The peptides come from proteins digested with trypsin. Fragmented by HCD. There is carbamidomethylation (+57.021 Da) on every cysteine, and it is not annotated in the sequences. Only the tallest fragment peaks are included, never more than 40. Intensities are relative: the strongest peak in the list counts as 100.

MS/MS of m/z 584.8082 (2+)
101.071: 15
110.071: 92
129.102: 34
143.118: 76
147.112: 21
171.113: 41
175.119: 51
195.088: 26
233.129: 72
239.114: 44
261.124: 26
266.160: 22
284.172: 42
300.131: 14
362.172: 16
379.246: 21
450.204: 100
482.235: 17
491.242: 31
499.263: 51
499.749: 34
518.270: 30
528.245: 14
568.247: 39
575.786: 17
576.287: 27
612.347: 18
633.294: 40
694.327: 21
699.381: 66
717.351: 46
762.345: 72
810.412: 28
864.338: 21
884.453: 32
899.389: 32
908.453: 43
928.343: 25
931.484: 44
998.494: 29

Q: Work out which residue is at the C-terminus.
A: Lysine (K)

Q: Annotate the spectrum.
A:
| m/z | ion |
|---|---|
| 147.112 | y1 +K |
| 284.172 | y2 +H |
| 499.263 | y4 +SQ |
| 612.347 | y5 +I |
| 699.381 | y6 +S |
| 884.453 | y8 +GQ |
| 998.494 | y9 +N |
| 499.749 | y9^2 |
| 171.113 | b2 +GL |
| 129.102 | y1-H2O |
| 266.160 | y2-H2O |
| 482.235 | y4-NH3 |
| 810.412 | y7-NH3 |
| 491.242 | y9-NH3^2 |
| 143.118 | a2 |
| 576.287 | precursor-NH3^2 |
| 300.131 | int NGQ |
| 101.071 | Q immonium |
| 110.071 | H immonium |

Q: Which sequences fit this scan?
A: GLNGQSISQHK
Confidence in the match: 99%